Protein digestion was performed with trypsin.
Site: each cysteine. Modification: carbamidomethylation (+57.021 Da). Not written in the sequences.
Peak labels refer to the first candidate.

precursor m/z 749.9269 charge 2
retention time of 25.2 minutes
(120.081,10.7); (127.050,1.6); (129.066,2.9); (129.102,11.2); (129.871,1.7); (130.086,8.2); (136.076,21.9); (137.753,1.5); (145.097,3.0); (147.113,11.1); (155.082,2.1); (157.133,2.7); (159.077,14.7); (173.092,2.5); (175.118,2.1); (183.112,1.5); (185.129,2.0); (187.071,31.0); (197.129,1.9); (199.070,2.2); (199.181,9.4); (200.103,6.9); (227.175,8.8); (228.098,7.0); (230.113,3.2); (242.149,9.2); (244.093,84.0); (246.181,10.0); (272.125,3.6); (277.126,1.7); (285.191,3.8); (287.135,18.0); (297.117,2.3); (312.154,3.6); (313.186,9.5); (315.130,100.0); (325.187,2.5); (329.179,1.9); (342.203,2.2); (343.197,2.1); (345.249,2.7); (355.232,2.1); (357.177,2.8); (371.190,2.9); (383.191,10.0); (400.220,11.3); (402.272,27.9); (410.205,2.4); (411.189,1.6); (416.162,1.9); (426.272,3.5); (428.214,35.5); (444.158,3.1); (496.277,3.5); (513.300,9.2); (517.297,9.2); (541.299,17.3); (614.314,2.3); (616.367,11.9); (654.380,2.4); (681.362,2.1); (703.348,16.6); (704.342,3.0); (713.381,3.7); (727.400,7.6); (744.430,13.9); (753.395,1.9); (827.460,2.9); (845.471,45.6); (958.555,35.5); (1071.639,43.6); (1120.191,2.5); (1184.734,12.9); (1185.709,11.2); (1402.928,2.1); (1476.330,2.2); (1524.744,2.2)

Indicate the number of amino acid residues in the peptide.
A total of 15 residues.

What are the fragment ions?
[(315.130, "b4"), (244.093, "b3"), (845.471, "y8"), (1071.639, "y10"), (428.214, "b5"), (958.555, "y9"), (187.071, "b2"), (402.272, "y4"), (287.135, "a4"), (541.299, "b6"), (159.077, "a2"), (744.430, "y7"), (1184.734, "y11"), (616.367, "y6"), (400.220, "a5"), (129.102, "y1-H2O"), (147.113, "y1"), (246.181, "y2"), (313.186, "int(AGAI)"), (199.181, "int(IL-CO)"), (242.149, "int(GAI)"), (517.297, "y5"), (513.300, "a6"), (227.175, "int(IL)"), (130.086, "y1-NH3"), (727.400, "y7-NH3"), (200.103, "int(AGA)"), (272.125, "int(VDG)"), (230.113, "int(TQ)"), (827.460, "y8-H2O"), (371.190, "int(VDGV)"), (129.066, "int(AG)"), (345.249, "y3"), (157.133, "int(AI-CO)"), (325.187, "int(ITQ-H2O)"), (654.380, "b7"), (410.205, "b5-H2O"), (297.117, "b4-H2O"), (355.232, "int(GAIL)"), (343.197, "int(ITQ)"), (185.129, "int(AI)"), (329.179, "int(TQV)")]

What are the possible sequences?
DAGAILITQVDGVVK
Est. probability: 0.99

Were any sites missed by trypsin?
Count: 0.

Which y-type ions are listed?
y1, y2, y3, y4, y5, y6, y7, y8, y9, y10 and y11.

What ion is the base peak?
The ion b4 accounts for m/z 315.130: the first 4 residues (DAGA), charge 1+.